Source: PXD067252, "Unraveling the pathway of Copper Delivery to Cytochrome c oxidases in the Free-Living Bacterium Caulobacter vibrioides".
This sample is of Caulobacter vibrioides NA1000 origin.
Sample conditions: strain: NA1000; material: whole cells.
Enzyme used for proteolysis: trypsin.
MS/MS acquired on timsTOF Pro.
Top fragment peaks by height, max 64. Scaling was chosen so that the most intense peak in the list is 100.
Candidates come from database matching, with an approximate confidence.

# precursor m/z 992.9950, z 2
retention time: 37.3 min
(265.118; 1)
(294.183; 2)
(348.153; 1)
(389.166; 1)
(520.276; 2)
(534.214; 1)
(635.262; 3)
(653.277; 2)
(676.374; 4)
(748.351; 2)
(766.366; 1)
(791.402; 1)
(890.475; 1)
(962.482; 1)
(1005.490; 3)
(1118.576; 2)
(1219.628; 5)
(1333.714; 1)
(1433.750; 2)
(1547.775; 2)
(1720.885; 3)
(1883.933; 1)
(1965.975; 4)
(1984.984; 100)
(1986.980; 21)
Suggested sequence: TYTADTITLDVDRPEFK
Conf.: very high
Modified residues: none
Chemical formula: C88H137N21O31
Calculated mass: 1983.9789 Da
Mass error: -1.8 ppm
Intensity explained: 83%
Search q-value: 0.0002
Species: Caulobacter vibrioides
Assignments: 294.183 y2; 520.276 y4; 676.374 y5; 791.402 y6; 890.475 y7; 1005.490 y8; 1118.576 y9; 1219.628 y10; 1433.750 y12; 1720.885 y15; 1883.933 y16; 265.118 b2; 653.277 b6; 766.366 b7; 348.153 b3-H2O; 534.214 b5-H2O; 635.262 b6-H2O; 748.351 b7-H2O; 962.482 b9-H2O; 1984.984 prec; 389.166 int. TADT